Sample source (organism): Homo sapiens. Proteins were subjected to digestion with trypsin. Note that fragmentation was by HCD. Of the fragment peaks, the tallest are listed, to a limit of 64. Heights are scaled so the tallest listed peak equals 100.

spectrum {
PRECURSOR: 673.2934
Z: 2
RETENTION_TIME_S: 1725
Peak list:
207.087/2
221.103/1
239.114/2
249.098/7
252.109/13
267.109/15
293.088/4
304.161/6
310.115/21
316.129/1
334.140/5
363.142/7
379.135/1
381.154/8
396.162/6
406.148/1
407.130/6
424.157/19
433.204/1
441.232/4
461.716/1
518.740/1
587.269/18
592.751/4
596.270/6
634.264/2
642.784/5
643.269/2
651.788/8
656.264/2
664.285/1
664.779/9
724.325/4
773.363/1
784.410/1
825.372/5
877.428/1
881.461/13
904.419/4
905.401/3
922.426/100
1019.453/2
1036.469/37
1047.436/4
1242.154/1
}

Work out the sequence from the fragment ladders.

Given a precursor m/z of 673.2934 and a charge of 2+, the neutral mass equals 1344.572 Da.

y series, reading in from the C-terminus, initial value water plus a proton (19.018):
y2 304.161: +285.143 = a gap consistent with E + R, or V + W
y3 433.204: +129.043 = E
y4 596.270: +163.066 = Y
y5 724.325: +128.055 = Q
y6 825.372: +101.047 = T
y7 922.426: +97.054 = P
y8 1036.469: +114.043 = N
Between the last y ion and the whole peptide (MH+): 309.11 = a gap, not read here

b series (read from the N-terminus; start 1.007, a proton):
b? 310.115: +309.108 = a gap, not read here
b? 424.157: +114.042 = N

So far the sequence reads [gap 309.108]NPTQYE[gap 285.143], with masses in place of the unread parts.

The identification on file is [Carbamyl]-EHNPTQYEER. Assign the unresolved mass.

[Carbamyl]-EH weighs 309.107, for the gap of 309.108.
ER weighs 285.144, for the gap of 285.143.
The whole peptide comes to 1344.569 Da, against 1344.572 measured.

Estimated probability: 0.99
Peaks accounted for: y2 304.161; y3 433.204; y4 596.270; y5 724.325; y6 825.372; y7 922.426; y7^2 461.716; y8 1036.469; y8^2 518.740; y9^2 587.269; b2 310.115; b3 424.157; y7-H2O 904.419; y7-NH3 905.401; b3-H2O 406.148; b3-NH3 407.130; a3 396.162; prec-H2O^2 664.285; prec-NH3^2 664.779; int. HN 252.109